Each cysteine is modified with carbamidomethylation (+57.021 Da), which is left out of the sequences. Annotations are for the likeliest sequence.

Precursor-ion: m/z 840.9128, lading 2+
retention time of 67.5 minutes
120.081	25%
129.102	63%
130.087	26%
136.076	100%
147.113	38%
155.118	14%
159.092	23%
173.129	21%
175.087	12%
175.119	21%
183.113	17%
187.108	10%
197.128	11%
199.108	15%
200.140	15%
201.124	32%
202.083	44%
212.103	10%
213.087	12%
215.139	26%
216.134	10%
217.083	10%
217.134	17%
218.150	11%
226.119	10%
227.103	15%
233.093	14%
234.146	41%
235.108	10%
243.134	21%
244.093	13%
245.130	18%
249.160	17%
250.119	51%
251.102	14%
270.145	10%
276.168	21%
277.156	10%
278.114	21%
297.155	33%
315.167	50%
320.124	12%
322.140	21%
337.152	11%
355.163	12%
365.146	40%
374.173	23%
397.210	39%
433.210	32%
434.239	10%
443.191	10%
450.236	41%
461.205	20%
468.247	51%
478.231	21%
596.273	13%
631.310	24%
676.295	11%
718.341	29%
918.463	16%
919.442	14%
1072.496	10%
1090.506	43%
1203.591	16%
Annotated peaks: 147.113 -> y1; 234.146 -> y2; 397.210 -> y3; 468.247 -> y4; 631.310 -> y5; 718.341 -> y6; 918.463 -> y8; 1090.506 -> y10; 1203.591 -> y11; 201.124 -> b2; 315.167 -> b3; 478.231 -> b4; 129.102 -> y1-H2O; 130.087 -> y1-NH3; 216.134 -> y2-H2O; 450.236 -> y4-H2O; 1072.496 -> y10-H2O; 183.113 -> b2-H2O; 297.155 -> b3-H2O; 461.205 -> b4-NH3; 173.129 -> a2; 202.083 -> internal SN; 233.093 -> internal SY-H2O; 235.108 -> internal YA; 249.160 -> internal YI-CO; 250.119 -> internal NY-CO; 251.102 -> internal SY; 277.156 -> internal YI; 278.114 -> internal NY; 322.140 -> internal SYA; 365.146 -> internal SNY; 136.076 -> Y immonium
Assignment: ISNYIGDSLSYAYSK
Confidence: very strong, 99%
Formula: C76H113N17O26
Monoisotopic mass: 1679.8043 Da
Error: +4.0 ppm
Matched intensity: 67%
Cleavages seen: 11 of 14
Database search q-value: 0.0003
Protein's organism: Treponema denticola

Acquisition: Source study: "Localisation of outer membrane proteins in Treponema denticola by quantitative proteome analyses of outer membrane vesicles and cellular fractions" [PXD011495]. The sample was taken from Treponema denticola ATCC 35405. Conditions of this sample: strain: ATCC 35405. Digestion: trypsin. MS/MS on Q Exactive, fragmentation by HCD.